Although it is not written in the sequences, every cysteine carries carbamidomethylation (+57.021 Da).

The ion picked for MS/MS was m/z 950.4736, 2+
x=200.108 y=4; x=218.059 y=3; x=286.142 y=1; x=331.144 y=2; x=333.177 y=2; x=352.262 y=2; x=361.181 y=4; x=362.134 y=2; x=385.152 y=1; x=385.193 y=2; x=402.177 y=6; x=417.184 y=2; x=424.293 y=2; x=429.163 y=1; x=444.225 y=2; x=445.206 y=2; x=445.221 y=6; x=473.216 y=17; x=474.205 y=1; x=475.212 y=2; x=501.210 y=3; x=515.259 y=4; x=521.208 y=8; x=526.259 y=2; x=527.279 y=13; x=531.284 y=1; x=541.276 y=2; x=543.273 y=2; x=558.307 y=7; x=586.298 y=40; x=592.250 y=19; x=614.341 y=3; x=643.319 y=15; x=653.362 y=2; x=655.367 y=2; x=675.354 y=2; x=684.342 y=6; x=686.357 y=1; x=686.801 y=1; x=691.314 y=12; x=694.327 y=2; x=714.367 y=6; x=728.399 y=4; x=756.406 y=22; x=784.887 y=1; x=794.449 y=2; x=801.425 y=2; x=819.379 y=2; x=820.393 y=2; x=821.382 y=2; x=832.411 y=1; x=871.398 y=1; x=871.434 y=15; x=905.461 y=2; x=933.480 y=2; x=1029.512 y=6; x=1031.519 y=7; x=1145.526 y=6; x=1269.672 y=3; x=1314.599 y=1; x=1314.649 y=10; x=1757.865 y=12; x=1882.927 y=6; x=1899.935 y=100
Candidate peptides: {"AACGLLGLDPLQVACEGR": "99%"}
Calculated monoisotopic mass: 1898.9343 Da
Intensity explained: 74%
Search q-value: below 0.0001
Protein: Hydrogenase expression/formation protein HypE (Amuc_1402, B2UKV3)
Taxon: Akkermansia muciniphila
Measured neutral mass: 1898.933 Da
Residues whose order the peaks leave open: C3-L5, P10-L11, E16-R18
Ions assigned: y3+ (361.18), y4+ (521.21), y5+ (592.25), y6+ (691.31), y7+ (819.38), y9+ (1029.51), y9++ (515.26), y12+ (1314.65), y13++ (714.37), y16+ (1757.87), b5+ (473.22), b6+ (586.30), b7+ (643.32), b8+ (756.41), b9+ (871.43), a5+ (445.22), a6+ (558.31), precursor+ (1899.94), internal-CG (218.06), internal-CGL (331.14), internal-ACGL (402.18), internal-CGLL (444.23)

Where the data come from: The sample analysed here came from Akkermansia muciniphila ATCC BAA-835. Conditions of this sample: strain: ATCC BAA-835; treatment: monoculture; medium: BHI base medium; material: cell pellet; time: 24 h. The enzyme used for digestion was trypsin. Acquisition instrument: timsTOF Pro.